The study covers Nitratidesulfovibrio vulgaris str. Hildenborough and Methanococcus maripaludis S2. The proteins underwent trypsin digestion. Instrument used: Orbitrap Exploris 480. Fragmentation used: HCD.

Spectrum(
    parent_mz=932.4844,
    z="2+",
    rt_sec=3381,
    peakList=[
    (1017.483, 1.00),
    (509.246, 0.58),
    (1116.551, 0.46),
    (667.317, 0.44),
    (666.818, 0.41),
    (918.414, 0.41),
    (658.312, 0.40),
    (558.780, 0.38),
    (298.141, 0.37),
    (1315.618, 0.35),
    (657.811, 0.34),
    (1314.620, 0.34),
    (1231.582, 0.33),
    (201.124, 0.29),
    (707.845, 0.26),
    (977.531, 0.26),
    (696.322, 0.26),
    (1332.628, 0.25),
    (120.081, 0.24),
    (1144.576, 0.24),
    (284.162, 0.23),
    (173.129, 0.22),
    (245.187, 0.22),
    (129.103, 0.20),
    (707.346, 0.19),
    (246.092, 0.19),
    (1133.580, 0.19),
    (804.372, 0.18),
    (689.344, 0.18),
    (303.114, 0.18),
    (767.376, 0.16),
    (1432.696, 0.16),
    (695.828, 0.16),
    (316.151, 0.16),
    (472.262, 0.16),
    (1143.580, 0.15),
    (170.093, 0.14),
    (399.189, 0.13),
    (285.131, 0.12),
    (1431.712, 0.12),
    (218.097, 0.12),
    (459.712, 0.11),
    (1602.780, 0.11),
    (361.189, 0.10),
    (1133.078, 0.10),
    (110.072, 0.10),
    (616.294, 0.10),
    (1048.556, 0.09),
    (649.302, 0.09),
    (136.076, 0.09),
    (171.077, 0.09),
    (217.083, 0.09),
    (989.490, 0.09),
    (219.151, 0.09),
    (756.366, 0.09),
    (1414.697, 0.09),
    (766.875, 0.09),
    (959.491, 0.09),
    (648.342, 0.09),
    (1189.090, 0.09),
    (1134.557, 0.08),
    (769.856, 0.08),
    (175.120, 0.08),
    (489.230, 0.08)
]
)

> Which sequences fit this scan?
HFGFTVDNVVDTVTSLL
ID confidence: 0.99

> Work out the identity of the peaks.
245.187: y2; 489.230: b4; 689.344: b6; 804.372: b7; 918.414: b8; 459.712: b8^2; 1017.483: b9; 509.246: b9^2; 1116.551: b10; 558.780: b10^2; 1231.582: b11; 616.294: b11^2; 1332.628: b12; 666.818: b12^2; 766.875: b14^2; 1314.620: b12-H2O; 657.811: b12-H2O^2; 707.346: b13-H2O^2; 707.845: b13-NH3^2; 989.490: a9; 173.129: int TV-CO; 201.124: int TV; 217.083: int DT; 298.141: int TVD-H2O; 316.151: int TVD; 110.072: H immonium; 120.081: F immonium; 658.312: b12-H2O^2 iso1; 667.317: b12^2 iso1; 1315.618: b12-H2O iso1

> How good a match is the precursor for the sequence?
theoretical_mz=932.4780; error=+6.9 ppm.

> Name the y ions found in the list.
y2.

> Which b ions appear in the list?
b4, b6, b7, b8, b9, b10, b11, b12 and b14.

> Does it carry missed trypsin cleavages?
No missed sites.